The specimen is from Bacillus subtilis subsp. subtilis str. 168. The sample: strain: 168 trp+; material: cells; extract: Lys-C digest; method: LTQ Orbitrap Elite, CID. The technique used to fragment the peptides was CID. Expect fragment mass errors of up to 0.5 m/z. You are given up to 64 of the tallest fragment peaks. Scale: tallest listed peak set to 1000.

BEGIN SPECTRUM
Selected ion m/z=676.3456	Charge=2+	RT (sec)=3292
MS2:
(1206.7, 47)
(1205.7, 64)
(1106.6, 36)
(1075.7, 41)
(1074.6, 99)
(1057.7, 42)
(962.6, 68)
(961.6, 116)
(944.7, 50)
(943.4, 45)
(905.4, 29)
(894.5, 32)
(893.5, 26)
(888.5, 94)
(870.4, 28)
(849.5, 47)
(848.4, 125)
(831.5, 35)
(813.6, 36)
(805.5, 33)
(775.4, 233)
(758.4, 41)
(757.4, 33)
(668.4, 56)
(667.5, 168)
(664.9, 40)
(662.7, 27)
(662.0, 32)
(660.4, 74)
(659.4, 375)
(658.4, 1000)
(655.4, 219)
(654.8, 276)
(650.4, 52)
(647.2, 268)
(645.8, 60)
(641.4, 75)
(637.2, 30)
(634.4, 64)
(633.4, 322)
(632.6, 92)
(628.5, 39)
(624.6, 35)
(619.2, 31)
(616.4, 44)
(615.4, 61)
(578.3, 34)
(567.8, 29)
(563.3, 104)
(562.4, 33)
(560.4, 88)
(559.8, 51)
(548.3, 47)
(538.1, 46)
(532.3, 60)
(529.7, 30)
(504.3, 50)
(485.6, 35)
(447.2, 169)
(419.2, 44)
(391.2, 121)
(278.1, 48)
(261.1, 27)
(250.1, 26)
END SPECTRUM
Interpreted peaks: 447.2 [y4], 548.3 [y5 +T], 848.4 [y7 +K(carb)E], 961.6 [y8 +L], 1074.6 [y9 +L], 278.1 [b2 +NY], 391.2 [b3 +L], 504.3 [b4 +L], 905.4 [b7 +K(carb)ET], 1205.7 [b10 +DAN], 831.5 [y7-NH3], 943.4 [y8-H2O], 658.4 [b5-NH3], 888.5 [b7-NH3], 250.1 [a2], 667.5 [precursor-H2O++], 659.4 [b5-NH3 isotope], 849.5 [y7 isotope], 962.6 [y8 isotope], 1075.7 [y9 isotope], 1206.7 [b10 isotope]
Top hit: NYLLK(carb)ETDANK [0.75]
Observed mass: 1350.677 Da